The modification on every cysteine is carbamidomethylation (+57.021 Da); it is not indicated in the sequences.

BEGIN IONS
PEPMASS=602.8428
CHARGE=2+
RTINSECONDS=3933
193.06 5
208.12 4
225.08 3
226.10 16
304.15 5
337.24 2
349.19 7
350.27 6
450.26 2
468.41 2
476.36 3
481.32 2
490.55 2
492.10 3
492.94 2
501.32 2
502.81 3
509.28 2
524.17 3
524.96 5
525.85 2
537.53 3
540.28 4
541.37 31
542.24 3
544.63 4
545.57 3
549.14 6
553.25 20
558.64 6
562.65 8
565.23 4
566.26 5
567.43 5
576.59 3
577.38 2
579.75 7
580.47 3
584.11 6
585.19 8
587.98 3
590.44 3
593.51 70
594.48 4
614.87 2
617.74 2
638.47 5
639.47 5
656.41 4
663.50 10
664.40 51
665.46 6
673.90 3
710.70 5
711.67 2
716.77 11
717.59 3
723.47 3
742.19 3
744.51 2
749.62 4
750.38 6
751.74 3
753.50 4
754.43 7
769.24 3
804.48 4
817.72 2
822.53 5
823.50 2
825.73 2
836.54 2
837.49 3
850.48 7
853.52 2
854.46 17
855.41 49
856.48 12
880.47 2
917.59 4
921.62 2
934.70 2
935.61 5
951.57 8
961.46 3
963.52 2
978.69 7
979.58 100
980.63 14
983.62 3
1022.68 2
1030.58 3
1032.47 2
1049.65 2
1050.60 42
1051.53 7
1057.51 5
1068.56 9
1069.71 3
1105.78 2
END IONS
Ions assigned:
- y2, 226.10
- y3-H2O, 337.24
- y4, 541.37
- y4 isotope, 542.24
- y9 2+, 553.25
- p-H2O 2+, 593.51
- y5, 656.41
- b6, 664.40
- b6 isotope, 665.46
- y6-H2O, 804.48
- b7, 850.48
- y7-H2O, 917.59
- y7, 935.61
- b8-H2O, 961.46
- b8, 979.58
- b8 isotope, 980.63
- y8-H2O, 1030.58
- b9-H2O, 1032.47
- b9, 1050.60
- b9 isotope, 1051.53
Rank 1: VGIIR[Label:13C(6)15N(4)]DWEAK[Label:13C(6)15N(2)]
P(correct): 99%
Formula: C42[13C]12H87N9[15N]6O15; Calculated mass: 1203.6731 Da; Error: -1.7 ppm; Matched intensity: 51%; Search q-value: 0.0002; Source protein: Small ribosomal subunit protein uS3 (rpsC, A6QJ86); Residues: 12-21; Taxon: Staphylococcus aureus; Observed mass: 1203.671 Da

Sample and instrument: Sample source (organism): Staphylococcus aureus subsp. aureus str. Newman. Digested with trypsin. Fragmentation was done with CID. Fragment masses are of low resolution, good to about 0.5 m/z.